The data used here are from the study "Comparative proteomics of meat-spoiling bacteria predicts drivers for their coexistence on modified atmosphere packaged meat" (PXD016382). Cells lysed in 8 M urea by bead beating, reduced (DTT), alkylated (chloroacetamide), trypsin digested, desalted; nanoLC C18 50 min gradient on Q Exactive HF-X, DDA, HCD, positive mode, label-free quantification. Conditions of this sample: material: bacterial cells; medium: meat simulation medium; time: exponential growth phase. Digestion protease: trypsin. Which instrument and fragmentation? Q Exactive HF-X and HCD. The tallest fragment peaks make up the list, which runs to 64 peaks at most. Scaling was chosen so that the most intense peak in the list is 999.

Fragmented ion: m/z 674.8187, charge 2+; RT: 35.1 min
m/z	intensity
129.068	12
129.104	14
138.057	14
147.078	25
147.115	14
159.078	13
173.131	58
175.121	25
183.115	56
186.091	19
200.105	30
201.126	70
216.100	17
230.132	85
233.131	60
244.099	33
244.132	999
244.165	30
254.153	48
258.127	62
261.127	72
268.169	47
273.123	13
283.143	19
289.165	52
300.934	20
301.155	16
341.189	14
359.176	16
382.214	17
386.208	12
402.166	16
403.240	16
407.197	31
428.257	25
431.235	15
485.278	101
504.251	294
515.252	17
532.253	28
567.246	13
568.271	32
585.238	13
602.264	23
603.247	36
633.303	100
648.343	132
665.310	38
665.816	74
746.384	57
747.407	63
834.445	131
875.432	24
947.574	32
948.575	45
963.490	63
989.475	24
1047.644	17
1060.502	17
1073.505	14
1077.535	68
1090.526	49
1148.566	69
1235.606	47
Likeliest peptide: [Gln->pyro-Glu]-QFTNEITNENR (very likely)
Modifications: cyclisation to pyroglutamate on the N-terminus
Chemical formula: C56H85N17O22
Calculated mass: 1347.6055 Da
Mass error: +12.8 ppm
Explained intensity: 13%
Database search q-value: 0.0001
Neutral mass: 1347.623 Da
Explained peaks: 175.12 = y1, 289.17 = y2, 532.25 = y4, 585.24 = b5-H2O, 603.25 = b5, 633.30 = y5, 665.82 = parent-H2O^2, 746.38 = y6, 875.43 = y7, 989.48 = y8, 1073.51 = y9-NH3, 1090.53 = y9